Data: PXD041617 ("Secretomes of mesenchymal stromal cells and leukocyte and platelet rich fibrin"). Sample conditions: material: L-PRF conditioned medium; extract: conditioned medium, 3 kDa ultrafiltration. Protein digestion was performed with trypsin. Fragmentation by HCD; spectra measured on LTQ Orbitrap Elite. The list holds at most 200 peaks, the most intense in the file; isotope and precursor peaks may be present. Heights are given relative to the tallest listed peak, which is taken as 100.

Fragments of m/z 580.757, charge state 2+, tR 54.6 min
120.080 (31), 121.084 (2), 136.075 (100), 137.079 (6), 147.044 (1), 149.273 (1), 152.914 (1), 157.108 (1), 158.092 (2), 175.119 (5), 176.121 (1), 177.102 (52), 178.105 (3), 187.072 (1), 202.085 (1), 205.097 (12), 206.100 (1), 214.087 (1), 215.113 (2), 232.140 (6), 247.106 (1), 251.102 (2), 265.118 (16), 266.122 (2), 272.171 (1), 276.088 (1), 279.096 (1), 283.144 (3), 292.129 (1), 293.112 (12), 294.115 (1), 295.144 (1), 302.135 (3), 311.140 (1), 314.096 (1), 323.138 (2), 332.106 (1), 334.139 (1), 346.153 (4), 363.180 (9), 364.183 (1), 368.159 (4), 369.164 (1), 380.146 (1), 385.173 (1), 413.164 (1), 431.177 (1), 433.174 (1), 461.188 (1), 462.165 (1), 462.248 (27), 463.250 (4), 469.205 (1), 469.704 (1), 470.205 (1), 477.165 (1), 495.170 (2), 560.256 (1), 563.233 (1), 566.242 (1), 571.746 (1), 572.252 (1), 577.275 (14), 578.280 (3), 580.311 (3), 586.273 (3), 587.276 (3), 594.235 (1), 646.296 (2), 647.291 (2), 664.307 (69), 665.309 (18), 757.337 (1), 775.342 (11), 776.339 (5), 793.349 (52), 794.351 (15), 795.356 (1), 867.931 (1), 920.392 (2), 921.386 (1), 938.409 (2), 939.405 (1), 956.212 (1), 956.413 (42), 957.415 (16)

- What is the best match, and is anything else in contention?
  GFYESDVMGR, probability 99%

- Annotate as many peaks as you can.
  y1 175.119 | y2 232.140 | y3 363.180 | y4 462.248 | y5 577.275 | y6 664.307 | y7 793.349 | y8 956.413 | b2 205.097 | b3 368.159 | y1-H2O 157.108 | y1-NH3 158.092 | y2-NH3 215.113 | y3-NH3 346.153 | y6-H2O 646.296 | y7-H2O 775.342 | y8-H2O 938.409 | y8-H2O^2+ 469.704 | a2 177.102 | precursor-H2O^2+ 571.746 | int(YE-CO) 265.118 | int(FY-CO) 283.144 | int(YE) 293.112 | int(SDV) 302.135 | int(FY) 311.140 | int(ESD-H2O) 314.096 | int(ESD) 332.106 | int(YES) 380.146 | int(ESDV) 431.177 | int(SDVM) 433.174 | int(YESD) 495.170 | imm F 120.080 | imm Y 136.075 | imm F iso1 121.084 | imm Y iso1 137.079 | y1 iso1 176.121 | a2 iso1 178.105 | b2 iso1 206.100 | int(YE-CO) iso1 266.122 | int(YE) iso1 294.115 | y3 iso1 364.183 | b3 iso1 369.164 | y4 iso1 463.250 | y8-H2O^2+ iso1 470.205 | precursor-H2O^2+ iso1 572.252 | y5 iso1 578.280 | y6 iso1 665.309 | y7-H2O iso1 776.339 | y7 iso1 794.351 | y7 iso2 795.356 | y8-H2O iso1 939.405 | y8 iso1 957.415

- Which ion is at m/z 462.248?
  The ion y4 gives the peak at m/z 462.248; it corresponds to the last 4 residues (VMGR), charge 1+.

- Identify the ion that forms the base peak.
  The signal at m/z 136.075 is annotated imm Y: the immonium ion of tyrosine.

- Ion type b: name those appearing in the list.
  b2 and b3.